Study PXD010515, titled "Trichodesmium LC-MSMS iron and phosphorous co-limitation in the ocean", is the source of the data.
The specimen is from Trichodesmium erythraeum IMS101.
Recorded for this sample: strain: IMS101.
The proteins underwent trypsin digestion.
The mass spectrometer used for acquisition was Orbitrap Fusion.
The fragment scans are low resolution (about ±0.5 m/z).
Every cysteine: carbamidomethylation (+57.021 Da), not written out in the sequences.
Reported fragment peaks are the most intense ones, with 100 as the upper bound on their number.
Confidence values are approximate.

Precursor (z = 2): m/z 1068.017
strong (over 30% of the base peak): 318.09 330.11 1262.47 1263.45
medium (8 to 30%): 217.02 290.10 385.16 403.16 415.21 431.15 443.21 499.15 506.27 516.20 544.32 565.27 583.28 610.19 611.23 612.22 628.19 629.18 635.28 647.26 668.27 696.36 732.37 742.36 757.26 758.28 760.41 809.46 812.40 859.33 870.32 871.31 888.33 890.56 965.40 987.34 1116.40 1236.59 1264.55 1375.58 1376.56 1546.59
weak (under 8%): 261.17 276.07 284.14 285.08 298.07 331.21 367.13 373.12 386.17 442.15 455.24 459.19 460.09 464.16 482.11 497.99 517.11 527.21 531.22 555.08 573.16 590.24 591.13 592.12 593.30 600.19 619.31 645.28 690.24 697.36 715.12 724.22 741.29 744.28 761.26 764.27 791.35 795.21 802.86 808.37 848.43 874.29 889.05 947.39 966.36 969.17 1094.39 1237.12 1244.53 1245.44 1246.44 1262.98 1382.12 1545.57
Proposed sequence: SELIM[+15.9949]GLIPAESNEEMVEK
Probability: 99%
Runners-up: none
Mods: oxidation on M5
Share of listed intensity explained: 36%
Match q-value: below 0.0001
From protein: Phosphonate ABC transporter, periplasmic phosphonate-binding protein (Tery_4993, Q10V17)
Position in protein: 41-59
Neutral mass: 2134.019 Da
Order not fixed by the main ion series: S1-E2, S12-N13, M16-V17, E18-K19
Annotation: 217.02 -> b2, 276.07 -> y2, 330.11 -> b3, 415.21 -> a4, 443.21 -> b4, 506.27 -> y4, 583.28 -> y10++, 590.24 -> b5, 619.31 -> a6, 629.18 -> b6-H2O, 635.28 -> y5, 647.26 -> b6, 732.37 -> a7, 742.36 -> b7-H2O, 760.41 -> b7, 761.26 -> b7 13C, 764.27 -> y6, 947.39 -> y8-H2O, 965.40 -> y8, 966.36 -> y8 13C, 1094.39 -> y9, 1244.53 -> y11-H2O, 1262.47 -> y11, 1375.58 -> y12, 1376.56 -> y12 13C